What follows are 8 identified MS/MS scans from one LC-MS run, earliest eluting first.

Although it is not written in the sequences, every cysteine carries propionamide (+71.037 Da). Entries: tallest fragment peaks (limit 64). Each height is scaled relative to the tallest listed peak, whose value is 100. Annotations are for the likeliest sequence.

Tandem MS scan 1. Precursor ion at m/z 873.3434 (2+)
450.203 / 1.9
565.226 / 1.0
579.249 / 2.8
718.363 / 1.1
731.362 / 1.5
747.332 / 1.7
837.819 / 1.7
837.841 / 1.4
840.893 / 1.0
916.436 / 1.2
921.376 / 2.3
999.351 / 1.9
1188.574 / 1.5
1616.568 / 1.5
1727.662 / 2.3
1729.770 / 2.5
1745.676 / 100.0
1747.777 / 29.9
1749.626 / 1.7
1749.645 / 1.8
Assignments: 450.203: y3 | 579.249: y4 | 747.332: y6 | 921.376: y7 | 999.351: b7 | 1745.676: p
Candidate: KSCCSCCPAECEK
Confidence in the match: 90%
Molecular formula: C66H112N20O25S5; Measured neutral mass: 1744.672 Da

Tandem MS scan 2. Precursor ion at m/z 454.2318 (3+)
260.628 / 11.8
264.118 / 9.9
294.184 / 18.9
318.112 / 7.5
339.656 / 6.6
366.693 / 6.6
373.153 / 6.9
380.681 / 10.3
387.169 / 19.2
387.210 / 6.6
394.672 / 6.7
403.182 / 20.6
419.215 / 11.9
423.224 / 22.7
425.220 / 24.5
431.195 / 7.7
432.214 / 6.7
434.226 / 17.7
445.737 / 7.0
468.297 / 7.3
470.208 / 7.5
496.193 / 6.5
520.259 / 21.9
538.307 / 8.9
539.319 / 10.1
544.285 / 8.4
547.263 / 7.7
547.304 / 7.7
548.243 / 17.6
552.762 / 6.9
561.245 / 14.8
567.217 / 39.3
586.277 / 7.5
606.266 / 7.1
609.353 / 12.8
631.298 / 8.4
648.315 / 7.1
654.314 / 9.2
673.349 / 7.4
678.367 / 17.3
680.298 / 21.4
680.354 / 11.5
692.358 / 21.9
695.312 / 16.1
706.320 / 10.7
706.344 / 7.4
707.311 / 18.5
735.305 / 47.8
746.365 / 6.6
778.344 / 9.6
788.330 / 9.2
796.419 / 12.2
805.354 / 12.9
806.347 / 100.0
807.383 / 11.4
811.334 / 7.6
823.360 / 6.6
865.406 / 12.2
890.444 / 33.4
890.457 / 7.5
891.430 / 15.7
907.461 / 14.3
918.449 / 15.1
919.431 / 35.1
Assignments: 294.184: y2 | 403.182: b8-18(2+) | 425.220: y3 | 538.307: y4 | 552.762: y10(2+) | 606.266: b6-17 | 609.353: y5 | 735.305: b7-17 | 805.354: b8-18 | 806.347: b8-17 | 823.360: b8 | 918.449: b9-18 | 919.431: b9-17
Candidate: QKDGHGEAIMFK
Confidence in the match: 90%
Molecular formula: C59H93N17O18S; Measured neutral mass: 1359.674 Da

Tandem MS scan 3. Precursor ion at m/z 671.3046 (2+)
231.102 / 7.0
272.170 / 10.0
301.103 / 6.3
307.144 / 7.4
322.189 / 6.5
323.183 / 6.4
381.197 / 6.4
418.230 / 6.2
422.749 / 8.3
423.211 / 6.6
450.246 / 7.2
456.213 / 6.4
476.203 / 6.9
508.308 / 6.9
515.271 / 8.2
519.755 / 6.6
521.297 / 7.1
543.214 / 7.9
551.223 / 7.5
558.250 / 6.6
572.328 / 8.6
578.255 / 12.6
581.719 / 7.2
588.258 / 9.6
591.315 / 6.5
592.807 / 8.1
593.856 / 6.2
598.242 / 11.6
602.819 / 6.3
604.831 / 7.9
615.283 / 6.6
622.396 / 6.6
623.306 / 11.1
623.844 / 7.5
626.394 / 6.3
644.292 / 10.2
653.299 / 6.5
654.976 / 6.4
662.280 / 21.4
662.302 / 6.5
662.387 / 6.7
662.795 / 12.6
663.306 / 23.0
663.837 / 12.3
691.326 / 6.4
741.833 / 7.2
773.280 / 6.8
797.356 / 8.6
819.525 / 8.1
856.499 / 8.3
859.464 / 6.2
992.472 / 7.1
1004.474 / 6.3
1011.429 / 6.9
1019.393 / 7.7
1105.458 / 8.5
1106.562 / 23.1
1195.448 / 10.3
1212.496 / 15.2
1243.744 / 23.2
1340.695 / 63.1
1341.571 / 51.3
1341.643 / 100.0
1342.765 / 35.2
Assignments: 423.211: b3 | 578.255: y4 | 598.242: b9(2+) | 662.302: p-18(2+) | 662.795: p-17(2+) | 1105.458: y8
Candidate: HVWPEDCEQK
Confidence in the match: 90%
Molecular formula: C58H84N16O19S; Measured neutral mass: 1340.595 Da

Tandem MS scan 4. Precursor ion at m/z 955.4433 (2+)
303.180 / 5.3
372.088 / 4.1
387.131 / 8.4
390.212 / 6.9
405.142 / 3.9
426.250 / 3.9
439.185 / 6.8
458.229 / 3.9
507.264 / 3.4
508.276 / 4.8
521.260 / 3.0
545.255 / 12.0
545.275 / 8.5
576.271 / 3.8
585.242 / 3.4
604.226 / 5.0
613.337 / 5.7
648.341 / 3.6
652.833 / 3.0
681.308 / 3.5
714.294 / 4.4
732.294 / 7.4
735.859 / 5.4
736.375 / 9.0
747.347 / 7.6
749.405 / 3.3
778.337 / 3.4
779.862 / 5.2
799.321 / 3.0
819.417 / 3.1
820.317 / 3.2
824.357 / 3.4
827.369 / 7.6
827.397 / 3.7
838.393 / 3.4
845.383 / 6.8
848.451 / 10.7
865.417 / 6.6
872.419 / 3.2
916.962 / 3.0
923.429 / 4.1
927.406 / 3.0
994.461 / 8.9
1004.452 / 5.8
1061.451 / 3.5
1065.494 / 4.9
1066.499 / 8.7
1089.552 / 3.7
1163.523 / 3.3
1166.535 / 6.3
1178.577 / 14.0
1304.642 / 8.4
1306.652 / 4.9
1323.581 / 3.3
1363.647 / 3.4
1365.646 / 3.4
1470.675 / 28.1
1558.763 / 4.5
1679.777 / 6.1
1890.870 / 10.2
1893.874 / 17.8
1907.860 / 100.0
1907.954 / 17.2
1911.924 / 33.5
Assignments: 303.180: y2 | 387.131: b3-18 | 405.142: b3 | 507.264: y4 | 714.294: b6-18 | 732.294: b6 | 736.375: y6 | 827.369: b7-18 | 845.383: b7 | 865.417: y7 | 994.461: y8 | 1065.494: y9 | 1178.577: y10 | 1306.652: y11
Candidate: EQM(ox)AQQLAEETQGFQR
Confidence in the match: 99%
Molecular formula: C78H124N24O30S; Measured neutral mass: 1908.872 Da

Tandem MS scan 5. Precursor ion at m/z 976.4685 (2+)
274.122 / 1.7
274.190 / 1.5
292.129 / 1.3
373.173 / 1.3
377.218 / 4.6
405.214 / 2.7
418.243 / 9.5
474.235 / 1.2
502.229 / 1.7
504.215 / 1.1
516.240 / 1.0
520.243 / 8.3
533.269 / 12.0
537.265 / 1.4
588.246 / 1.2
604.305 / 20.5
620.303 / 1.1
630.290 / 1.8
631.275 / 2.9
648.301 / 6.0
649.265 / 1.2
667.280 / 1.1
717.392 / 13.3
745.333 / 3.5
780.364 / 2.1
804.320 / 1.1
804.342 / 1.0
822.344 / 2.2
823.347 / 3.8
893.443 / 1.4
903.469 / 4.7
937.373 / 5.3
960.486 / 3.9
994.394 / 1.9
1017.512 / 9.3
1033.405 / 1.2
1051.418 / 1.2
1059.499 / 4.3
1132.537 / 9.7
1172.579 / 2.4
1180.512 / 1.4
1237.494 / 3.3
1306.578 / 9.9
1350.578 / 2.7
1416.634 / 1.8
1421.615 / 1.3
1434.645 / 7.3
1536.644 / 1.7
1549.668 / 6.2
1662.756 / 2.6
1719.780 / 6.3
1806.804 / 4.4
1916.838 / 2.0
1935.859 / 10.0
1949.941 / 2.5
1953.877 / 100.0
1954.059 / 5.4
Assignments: 373.173: y4-17 | 504.215: b4 | 649.265: b5-18 | 667.280: b5 | 745.333: y7 | 780.364: b6 | 893.443: b7 | 1059.499: y11 | 1172.579: y12
Candidate: ECSIYLIGGSIPEEDAGK
Confidence in the match: 90%
Molecular formula: C84H134N20O31S; Measured neutral mass: 1950.922 Da

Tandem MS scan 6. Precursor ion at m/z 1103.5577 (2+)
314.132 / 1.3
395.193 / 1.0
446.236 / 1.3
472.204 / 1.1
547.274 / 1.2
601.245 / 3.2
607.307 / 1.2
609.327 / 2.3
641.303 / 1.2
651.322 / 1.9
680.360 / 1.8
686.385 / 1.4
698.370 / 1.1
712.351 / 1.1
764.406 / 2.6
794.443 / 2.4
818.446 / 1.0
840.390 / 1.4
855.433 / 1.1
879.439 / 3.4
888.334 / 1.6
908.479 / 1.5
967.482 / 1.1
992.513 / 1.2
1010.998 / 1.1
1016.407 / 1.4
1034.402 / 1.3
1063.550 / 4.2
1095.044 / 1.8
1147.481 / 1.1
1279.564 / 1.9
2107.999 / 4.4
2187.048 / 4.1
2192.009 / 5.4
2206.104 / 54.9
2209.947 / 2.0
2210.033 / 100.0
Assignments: 446.236: y4 | 547.274: y5 | 609.327: b6 | 680.360: b7 | 967.482: b9 | 1095.044: p-17(2+) | 2206.104: p
Candidate: TPPEAIALCSSLLEYTPSSR
Confidence in the match: 90%
Molecular formula: C96H156N24O33S; Measured neutral mass: 2205.101 Da

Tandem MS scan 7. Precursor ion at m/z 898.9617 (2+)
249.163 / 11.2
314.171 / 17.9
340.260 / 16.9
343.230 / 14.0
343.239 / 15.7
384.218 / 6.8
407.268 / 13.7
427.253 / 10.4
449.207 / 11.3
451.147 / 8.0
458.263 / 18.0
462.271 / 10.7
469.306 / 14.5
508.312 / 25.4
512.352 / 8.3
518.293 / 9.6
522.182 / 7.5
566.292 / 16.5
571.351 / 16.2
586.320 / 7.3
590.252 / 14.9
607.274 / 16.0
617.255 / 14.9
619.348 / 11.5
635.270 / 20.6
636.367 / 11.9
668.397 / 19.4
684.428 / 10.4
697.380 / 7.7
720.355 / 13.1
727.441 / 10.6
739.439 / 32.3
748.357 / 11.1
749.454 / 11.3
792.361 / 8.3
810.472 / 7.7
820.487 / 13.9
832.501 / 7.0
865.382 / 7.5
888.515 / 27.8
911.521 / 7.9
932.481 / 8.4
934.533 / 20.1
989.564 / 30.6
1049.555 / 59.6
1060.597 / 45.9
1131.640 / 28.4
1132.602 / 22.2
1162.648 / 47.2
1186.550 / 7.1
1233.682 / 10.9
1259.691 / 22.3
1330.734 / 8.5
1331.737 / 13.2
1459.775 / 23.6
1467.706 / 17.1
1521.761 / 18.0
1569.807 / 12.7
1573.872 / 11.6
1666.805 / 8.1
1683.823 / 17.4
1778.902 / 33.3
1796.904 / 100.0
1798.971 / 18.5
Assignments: 249.163: a2 | 407.268: y3 | 449.207: b4 | 451.147: int YGDD | 508.312: y4 | 607.274: a6 | 617.255: b6-18 | 619.348: y5-17 | 635.270: b6 | 636.367: y5 | 720.355: a7 | 748.357: b7 | 749.454: y6 | 820.487: y7 | 934.533: y8 | 1049.555: y9 | 1162.648: y10 | 1233.682: y11 | 1666.805: y15-17 | 1683.823: y15 | 1796.904: p
Candidate: LYGDDALDNALQTFIK
Confidence in the match: 99%
Molecular formula: C81H125N19O27; Measured neutral mass: 1795.909 Da

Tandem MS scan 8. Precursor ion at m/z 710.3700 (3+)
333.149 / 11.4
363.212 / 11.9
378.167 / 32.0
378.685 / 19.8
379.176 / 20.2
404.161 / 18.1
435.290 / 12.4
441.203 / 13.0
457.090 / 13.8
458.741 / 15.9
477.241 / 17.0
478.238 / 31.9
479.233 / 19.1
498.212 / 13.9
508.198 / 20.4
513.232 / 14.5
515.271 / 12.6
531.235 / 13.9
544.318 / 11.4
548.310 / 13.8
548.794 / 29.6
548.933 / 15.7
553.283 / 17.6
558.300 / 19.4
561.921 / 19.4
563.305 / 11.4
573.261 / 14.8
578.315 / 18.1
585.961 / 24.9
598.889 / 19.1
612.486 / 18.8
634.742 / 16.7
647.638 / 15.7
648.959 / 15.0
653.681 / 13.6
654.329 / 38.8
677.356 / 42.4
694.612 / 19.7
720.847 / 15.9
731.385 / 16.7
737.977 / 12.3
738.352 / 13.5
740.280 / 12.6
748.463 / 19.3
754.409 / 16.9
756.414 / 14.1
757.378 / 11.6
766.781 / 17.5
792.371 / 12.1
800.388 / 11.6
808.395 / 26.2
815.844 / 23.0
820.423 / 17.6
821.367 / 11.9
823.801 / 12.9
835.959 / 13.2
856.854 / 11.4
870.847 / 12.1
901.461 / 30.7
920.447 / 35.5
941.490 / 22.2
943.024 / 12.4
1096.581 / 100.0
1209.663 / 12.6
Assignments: 378.167: b3 | 477.241: b4 | 479.233: int FVTM | 544.318: int PVFVT | 548.794: y9(2+) | 553.283: y4 | 558.300: b5-18 | 654.329: y5 | 677.356: b6 | 792.371: b7 | 920.447: b8 | 1096.581: y9 | 1209.663: y10
Candidate: DVYVVTDQIPVFVTMFQK
Confidence in the match: 90%
Molecular formula: C100H153N21O28S; Measured neutral mass: 2128.088 Da

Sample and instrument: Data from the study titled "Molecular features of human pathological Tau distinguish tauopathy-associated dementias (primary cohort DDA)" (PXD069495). Biological source: Homo sapiens. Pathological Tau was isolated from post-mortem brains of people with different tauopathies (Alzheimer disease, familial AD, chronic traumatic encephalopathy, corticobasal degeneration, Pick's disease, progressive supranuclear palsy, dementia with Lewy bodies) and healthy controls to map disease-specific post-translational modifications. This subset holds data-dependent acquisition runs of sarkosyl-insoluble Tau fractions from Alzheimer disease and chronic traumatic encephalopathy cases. Sample conditions: material: cerebral cortex; clinical group: Alzheimer disease; extract: sarkosyl-insoluble fraction. Proteins were cut into peptides with trypsin. Instrument = timsTOF Pro.